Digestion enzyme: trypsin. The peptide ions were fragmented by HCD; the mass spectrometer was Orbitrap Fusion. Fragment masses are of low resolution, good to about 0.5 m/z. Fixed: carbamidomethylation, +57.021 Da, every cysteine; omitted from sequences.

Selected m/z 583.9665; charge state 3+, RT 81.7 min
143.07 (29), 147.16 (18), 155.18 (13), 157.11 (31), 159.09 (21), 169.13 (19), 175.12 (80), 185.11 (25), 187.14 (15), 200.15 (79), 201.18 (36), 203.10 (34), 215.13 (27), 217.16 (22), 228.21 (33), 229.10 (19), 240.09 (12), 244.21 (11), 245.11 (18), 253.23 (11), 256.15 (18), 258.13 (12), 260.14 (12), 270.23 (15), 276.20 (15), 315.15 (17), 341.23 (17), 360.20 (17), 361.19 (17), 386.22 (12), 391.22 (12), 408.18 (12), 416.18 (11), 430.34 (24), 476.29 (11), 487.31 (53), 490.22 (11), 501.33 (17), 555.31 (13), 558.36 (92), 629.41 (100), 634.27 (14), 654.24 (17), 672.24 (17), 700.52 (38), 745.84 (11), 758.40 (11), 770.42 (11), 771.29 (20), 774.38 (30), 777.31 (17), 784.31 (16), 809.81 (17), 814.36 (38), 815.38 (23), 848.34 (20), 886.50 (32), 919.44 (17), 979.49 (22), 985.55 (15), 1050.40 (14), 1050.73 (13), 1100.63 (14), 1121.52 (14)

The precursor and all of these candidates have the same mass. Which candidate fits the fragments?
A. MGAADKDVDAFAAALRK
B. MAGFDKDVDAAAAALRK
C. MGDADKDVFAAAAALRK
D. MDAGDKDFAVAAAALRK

Choice B (MAGFDKDVDAAAAALRK). Matched b and y ions stand at 11 for A, 23 for B, 15 for C and 13 for D.

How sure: 99%
Assigned peaks: 147.16 (y1), 175.12 (a2), 185.11 (b2-H2O), 203.10 (b2), 244.21 (y4++), 258.13 (y8+++), 260.14 (b3), 386.22 (y8++), 416.18 (y3), 487.31 (y4), 490.22 (b9++), 558.36 (y5), 629.41 (y6), 672.24 (y13++), 700.52 (y7), 745.84 (y14++), 774.38 (y15++), 809.81 (y16++), 886.50 (y9), 979.49 (b9), 985.55 (y10), 1050.40 (b10), 1100.63 (y11), 1121.52 (b11)